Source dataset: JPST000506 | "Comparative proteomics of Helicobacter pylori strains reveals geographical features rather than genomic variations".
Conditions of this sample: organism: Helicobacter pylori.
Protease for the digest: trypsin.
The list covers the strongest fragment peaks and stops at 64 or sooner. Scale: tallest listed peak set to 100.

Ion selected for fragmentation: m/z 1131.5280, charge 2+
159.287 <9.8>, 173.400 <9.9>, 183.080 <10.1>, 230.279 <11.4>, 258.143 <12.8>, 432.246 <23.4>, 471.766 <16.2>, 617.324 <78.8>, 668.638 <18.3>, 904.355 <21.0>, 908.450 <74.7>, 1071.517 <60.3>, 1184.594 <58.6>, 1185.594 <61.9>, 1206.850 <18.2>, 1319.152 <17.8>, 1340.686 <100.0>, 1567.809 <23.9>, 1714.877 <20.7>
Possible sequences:
1. ENSGC[Carbamidomethyl]FNLGVLYYQGQGVEK, probability 90%
Share of listed intensity explained: 83%
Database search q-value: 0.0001
Protein's organism: Helicobacter pylori
Fragment matches: 432.25: y4, 617.32: y6, 908.45: y8, 1071.52: y9, 1184.59: y10, 1340.69: y12, 1567.81: y14, 1714.88: y15, 258.14: y2-H2O, 904.36: b8-H2O, 1185.59: y10 13C